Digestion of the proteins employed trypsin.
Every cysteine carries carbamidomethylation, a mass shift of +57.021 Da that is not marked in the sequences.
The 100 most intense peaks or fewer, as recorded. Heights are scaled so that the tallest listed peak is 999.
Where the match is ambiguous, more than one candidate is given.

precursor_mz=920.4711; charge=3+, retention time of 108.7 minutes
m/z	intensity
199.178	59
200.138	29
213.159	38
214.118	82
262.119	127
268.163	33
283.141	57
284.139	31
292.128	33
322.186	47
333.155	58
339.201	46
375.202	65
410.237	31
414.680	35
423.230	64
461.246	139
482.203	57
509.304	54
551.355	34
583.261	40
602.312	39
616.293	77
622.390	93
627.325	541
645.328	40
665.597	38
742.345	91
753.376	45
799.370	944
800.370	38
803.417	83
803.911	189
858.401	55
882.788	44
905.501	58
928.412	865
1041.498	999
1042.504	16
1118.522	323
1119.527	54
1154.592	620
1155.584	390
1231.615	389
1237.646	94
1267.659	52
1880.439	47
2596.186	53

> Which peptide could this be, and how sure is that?
KQGFPSLSDTGIFNILLEGDGFTFR [0.99]

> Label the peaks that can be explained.
int FN	262.119
y2	322.186
int QGF	333.155
int IFN	375.202
y3	423.230
b4	461.246
y5	627.325
b6	645.328
y6	742.345
y7	799.370
y7 iso1	800.370
b15^2	803.417
y8	928.412
y9	1041.498
y9 iso1	1042.504
b11	1118.522
b11 iso1	1119.527
y10	1154.592
b12	1231.615
y11	1267.659

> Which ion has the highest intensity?
Ion: y9. m/z: 1041.498. Corresponds to the last 9 residues (LEGDGFTFR), charge 1+.

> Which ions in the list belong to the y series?
y2, y3, y5, y6, y7, y8, y9, y10 and y11.

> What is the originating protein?
DNA ligase (SMACR_00082, A0A8S8ZKB7), residues 599 to 623.

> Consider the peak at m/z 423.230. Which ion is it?
The peak at m/z 423.230 comes from y3, that is, the last 3 residues (TFR), charge 1+.